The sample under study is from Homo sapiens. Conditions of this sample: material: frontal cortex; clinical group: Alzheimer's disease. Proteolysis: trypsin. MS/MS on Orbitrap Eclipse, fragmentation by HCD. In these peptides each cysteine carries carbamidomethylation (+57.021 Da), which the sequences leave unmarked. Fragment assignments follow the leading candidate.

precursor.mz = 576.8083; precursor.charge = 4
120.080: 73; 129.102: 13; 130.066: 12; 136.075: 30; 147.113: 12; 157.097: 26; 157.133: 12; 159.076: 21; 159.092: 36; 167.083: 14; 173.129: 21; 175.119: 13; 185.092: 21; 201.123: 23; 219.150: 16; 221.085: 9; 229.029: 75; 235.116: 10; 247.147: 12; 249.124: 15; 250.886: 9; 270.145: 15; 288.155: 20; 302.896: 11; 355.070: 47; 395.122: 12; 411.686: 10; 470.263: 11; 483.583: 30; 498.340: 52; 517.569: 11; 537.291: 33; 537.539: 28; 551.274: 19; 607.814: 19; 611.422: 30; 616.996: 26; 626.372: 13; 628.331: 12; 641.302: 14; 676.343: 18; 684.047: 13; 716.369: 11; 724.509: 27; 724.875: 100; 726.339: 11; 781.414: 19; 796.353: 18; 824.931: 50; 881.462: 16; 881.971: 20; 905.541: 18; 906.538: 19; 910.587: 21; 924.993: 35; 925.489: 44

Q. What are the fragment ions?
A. y1 (175.119) | y5 (626.372) | y9^2+ (551.274) | y10^2+ (607.814) | y11^2+ (676.343) | y12^2+ (724.875) | y12^3+ (483.583) | y13^2+ (781.414) | y14^2+ (824.931) | y16^2+ (924.993) | y16^3+ (616.996) | y19^4+ (537.291) | b2 (159.076) | int SLS-H2O (270.145) | int SLS (288.155) | W immonium (159.092) | y19^4+ M+1 (537.539) | y16^2+ M+1 (925.489)

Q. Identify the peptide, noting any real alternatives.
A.
1) ASPSLSLSLPHLSWSDRPTPR [99%]